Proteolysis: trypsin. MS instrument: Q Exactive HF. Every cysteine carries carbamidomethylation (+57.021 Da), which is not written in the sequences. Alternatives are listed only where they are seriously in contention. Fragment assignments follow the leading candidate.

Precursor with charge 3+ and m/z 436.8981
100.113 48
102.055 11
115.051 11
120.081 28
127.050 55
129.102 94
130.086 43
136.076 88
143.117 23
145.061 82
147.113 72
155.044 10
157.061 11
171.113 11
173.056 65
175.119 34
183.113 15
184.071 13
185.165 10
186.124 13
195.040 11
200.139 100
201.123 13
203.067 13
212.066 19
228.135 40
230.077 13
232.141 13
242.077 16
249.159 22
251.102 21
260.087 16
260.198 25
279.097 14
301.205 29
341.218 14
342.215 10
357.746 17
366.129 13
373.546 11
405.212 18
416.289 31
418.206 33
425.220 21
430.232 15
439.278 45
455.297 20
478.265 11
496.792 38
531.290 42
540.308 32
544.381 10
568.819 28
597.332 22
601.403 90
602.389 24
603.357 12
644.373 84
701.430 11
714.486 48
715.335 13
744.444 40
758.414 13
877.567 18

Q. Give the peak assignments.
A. y1 147.113, y2 260.198, y4 416.289, y5 544.381, y6 601.403, y6++ 301.205, y7 714.486, y7++ 357.746, y8++ 439.278, y9++ 496.792, y10++ 540.308, y11++ 568.819, y12++ 597.332, b2 173.056, b3 230.077, y1-H2O 129.102, y1-NH3 130.086, b2-H2O 155.044, b3-H2O 212.066, a2 145.061, int(GG) 115.051, int(LG-CO) 143.117, int(LG) 171.113, int(GK) 186.124, int(SD) 203.067, int(GSD-H2O) 242.077, int(DY-CO) 251.102, int(GSD) 260.087, int(DY) 279.097, int(GKGV) 342.215, int(SDY) 366.129, imm(Y) 136.076

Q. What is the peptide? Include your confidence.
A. DGGSDYLGKGVLK
Confidence: 0.99

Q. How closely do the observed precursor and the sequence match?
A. Expected m/z 436.8980; deviation +0.3 ppm.

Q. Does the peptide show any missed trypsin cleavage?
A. No cut occurred after K9, so the count is 1.

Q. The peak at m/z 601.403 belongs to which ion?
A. The peak at m/z 601.403 is the ion y6, which here means the last 6 residues (GKGVLK), charge 1+.

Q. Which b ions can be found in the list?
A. b2 and b3.